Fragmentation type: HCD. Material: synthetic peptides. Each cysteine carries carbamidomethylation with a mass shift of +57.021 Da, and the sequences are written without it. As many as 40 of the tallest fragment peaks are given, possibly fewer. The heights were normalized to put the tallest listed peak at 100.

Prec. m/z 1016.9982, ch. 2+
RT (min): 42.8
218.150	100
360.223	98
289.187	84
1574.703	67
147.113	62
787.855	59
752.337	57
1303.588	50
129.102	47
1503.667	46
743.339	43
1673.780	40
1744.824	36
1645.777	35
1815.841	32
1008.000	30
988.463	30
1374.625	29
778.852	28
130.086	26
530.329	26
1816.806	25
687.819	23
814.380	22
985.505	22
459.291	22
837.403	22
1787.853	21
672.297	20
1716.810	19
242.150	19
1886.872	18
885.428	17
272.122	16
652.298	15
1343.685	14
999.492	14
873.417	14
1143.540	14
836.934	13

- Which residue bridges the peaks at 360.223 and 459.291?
  A residue mass of 99.068, that of valine (V), matches the observed gap of 99.068.

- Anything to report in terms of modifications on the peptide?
  No, there is none to report.

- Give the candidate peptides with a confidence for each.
  * GSSESELAARWEAEAVAAAK (confidence 99%)

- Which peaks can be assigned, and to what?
  y1-H2O = 129.102, y1-NH3 = 130.086, y1 = 147.113, y2 = 218.150, internal-AVA = 242.150, internal-AEA = 272.122, y3 = 289.187, y4 = 360.223, y5 = 459.291, y6 = 530.329, b12²⁺ = 652.298, b13²⁺ = 687.819, b14-H2O²⁺ = 743.339, b14²⁺ = 752.337, b15-H2O²⁺ = 778.852, b15²⁺ = 787.855, y16²⁺ = 836.934, b10 = 988.463, parent-H2O²⁺ = 1008.000, b12 = 1303.588, b13 = 1374.625, b14 = 1503.667, b15 = 1574.703, a16 = 1645.777, b16 = 1673.780, a17 = 1716.810, b17 = 1744.824, a18 = 1787.853, b18 = 1815.841, b19 = 1886.872

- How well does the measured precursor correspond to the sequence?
  theoretical_mz=1017.0004; error=-2.1 ppm.